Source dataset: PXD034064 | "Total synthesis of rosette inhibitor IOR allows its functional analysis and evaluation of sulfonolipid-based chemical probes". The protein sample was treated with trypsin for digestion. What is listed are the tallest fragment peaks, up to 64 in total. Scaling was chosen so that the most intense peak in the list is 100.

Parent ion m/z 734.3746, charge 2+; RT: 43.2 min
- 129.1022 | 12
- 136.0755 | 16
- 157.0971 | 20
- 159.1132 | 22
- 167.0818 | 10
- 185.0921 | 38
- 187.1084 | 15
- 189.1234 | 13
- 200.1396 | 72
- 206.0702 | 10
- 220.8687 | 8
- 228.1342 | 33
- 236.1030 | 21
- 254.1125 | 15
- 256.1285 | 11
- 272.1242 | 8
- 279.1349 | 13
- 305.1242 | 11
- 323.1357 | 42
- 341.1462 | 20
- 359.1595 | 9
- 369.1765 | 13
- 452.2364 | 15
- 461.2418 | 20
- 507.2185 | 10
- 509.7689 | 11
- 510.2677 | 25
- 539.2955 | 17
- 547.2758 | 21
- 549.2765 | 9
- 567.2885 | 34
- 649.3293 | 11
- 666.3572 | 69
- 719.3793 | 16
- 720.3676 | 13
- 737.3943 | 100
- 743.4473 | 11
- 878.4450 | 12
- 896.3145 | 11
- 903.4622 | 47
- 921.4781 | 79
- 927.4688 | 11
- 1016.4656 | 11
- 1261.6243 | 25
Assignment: NLTTHVAPSPSSSVA
Probability correct: 99%
Mods: none
Molecular formula: C62H102N18O23
Error: -1.3 ppm
Share of listed intensity explained: 75%
Cleavages seen: 7 of 14
Protein match: Exportin-7/Ran-binding protein 17 TPR repeats domain-containing protein (PTSG_09205, F2UN08)
Protein positions: 1014-1028
Protein's organism: Salpingoeca rosetta
Observed mass: 1466.735 Da
Assignments:
* 157.0971 = int PS-CO
* 159.1132 = int SV-CO
* 167.0818 = int PS-H2O
* 185.0921 = int PS
* 187.1084 = int SV
* 189.1234 = y2
* 200.1396 = a2
* 228.1342 = b2
* 254.1125 = int SPS-H2O
* 256.1285 = int APS
* 272.1242 = int SPS
* 369.1765 = int PSPS
* 452.2364 = b9-H2O^2
* 461.2418 = b9^2
* 509.7689 = b10^2
* 539.2955 = a5
* 547.2758 = y6
* 549.2765 = b5-H2O
* 567.2885 = b5
* 649.3293 = b6-NH3
* 666.3572 = b6
* 719.3793 = b7-H2O
* 720.3676 = b7-NH3
* 737.3943 = b7
* 903.4622 = b9-H2O
* 921.4781 = b9
* 1261.6243 = b13-H2O